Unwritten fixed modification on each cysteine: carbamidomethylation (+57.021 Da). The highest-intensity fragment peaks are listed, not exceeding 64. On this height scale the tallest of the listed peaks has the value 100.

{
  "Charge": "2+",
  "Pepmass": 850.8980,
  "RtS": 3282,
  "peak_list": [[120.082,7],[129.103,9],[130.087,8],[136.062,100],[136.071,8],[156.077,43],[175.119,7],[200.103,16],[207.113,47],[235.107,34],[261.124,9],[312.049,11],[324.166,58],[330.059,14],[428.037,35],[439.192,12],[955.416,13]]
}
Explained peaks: y3 at 324.166, a2 at 207.113, y1 at 156.077, b2 at 235.107, internal AQ at 200.103, y9 at 955.416, y4 at 439.192, Imm-F at 120.082
Rank 1: SFAQALQSSINDDPAH
Estimated confidence: 90%
PTMs: none
Chemical formula: C72H109N21O27
Error: +0.7 ppm
Cleavages seen: 5 of 15
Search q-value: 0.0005
Source protein: UPF0352 protein KPN78578_25810 (KPN78578_25810, A6TBS1)
Position in protein: 60-75
Stretches of unproven order: S1-F2, A3-Q7, S8-D12, P14-A15

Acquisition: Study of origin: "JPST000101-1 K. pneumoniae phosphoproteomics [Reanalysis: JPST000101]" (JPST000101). organism=Klebsiella pneumoniae. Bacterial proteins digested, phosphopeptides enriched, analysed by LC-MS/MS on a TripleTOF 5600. The sample: extract: phosphopeptide enrichment. Enzymatic digestion was performed using trypsin. Which instrument? TripleTOF 5600.